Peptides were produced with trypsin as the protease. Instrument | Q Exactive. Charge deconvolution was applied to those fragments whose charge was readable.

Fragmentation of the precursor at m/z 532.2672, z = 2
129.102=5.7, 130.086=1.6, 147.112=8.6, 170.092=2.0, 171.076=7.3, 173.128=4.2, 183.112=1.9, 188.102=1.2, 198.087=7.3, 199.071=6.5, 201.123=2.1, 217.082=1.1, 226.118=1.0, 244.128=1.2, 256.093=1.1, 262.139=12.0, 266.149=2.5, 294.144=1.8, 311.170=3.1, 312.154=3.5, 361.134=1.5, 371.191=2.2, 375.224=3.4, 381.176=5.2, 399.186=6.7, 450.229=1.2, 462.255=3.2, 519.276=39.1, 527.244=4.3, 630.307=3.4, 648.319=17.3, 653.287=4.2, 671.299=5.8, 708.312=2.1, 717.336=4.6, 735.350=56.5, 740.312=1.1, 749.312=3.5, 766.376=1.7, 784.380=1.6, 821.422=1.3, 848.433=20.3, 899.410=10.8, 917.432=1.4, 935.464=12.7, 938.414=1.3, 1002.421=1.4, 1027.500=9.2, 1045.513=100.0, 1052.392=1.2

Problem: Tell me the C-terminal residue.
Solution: The residue is lysine (K).

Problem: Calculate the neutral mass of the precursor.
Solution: 1062.520 Da, found by subtracting 1.00728 from the m/z and multiplying the difference by 2.

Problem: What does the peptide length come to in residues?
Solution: It has 10 residues.

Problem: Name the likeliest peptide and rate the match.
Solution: QSLSEGSLDK (99%)

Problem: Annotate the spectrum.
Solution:
147.112	y1 +K
262.139	y2 +D
375.224	y3 +L
462.255	y4 +S
519.276	y5 +G
648.319	y6 +E
735.350	y7 +S
848.433	y8 +L
935.464	y9 +S
129.102	y1-H2O
130.086	y1-NH3
244.128	y2-H2O
630.307	y6-H2O
717.336	y7-H2O
198.087	b2-H2O
199.071	b2-NH3
311.170	b3-H2O
312.154	b3-NH3
399.186	b4-NH3
527.244	b5-H2O
671.299	b7-H2O
784.380	b8-H2O
899.410	b9-H2O
188.102	a2
173.128	internal SL-CO
183.112	internal SL-H2O
201.123	internal SL
217.082	internal SE
361.134	internal SEGS

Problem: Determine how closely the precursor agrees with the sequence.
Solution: The computed m/z is 532.2669; the error is therefore +0.5 ppm.

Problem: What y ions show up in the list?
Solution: y1, y2, y3, y4, y5, y6, y7, y8 and y9.

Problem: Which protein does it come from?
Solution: Dynamin-2A (DRP2A, Q9SE83), residues 709 to 718 (other genes whose proteins hold it: 8).